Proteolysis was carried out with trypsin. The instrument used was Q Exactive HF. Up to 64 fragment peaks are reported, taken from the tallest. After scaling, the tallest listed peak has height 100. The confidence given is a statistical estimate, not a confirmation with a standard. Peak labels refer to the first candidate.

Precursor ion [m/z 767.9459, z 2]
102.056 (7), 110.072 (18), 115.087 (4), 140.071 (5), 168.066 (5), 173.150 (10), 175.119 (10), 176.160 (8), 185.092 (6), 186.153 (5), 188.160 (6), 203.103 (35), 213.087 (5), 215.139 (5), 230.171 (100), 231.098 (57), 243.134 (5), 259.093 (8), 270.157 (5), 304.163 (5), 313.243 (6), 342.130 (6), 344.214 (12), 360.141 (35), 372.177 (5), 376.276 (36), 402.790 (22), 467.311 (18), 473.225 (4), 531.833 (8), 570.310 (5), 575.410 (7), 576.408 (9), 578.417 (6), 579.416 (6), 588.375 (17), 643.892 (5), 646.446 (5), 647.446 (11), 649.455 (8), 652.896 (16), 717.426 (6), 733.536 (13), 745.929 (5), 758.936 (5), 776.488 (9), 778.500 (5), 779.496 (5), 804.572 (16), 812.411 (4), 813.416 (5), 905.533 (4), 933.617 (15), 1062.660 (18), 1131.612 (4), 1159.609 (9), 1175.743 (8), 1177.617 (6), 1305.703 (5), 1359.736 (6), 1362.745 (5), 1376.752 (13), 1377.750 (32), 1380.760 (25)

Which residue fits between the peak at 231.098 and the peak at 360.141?
A residue mass of 129.043, that of glutamate (E), matches the observed gap of 129.043.

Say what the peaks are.
376.276 → y1+
733.536 → y2+
804.572 → y3+
933.617 → y4+
467.311 → y4++
1062.660 → y5+
531.833 → y5++
1175.743 → y6+
588.375 → y6++
652.896 → y7++
231.098 → b2+
360.141 → b3+
473.225 → b4+
1159.609 → b8+
643.892 → y7-H2O++
213.087 → b2-H2O+
342.130 → b3-H2O+
203.103 → a2+
1131.612 → a8+
758.936 → precursor-H2O++
215.139 → int(EL-CO)
243.134 → int(EL)
259.093 → int(EE)
372.177 → int(EEL)
102.056 → imm(E)
230.171 → whole tag

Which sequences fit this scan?
TEELEEAK(tmt)K(tmt) (prob. 0.99)

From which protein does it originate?
Myosin-2 (Myh2, G3UW82), residues 1390 to 1398; the same sequence is also encoded elsewhere (other genes: 8).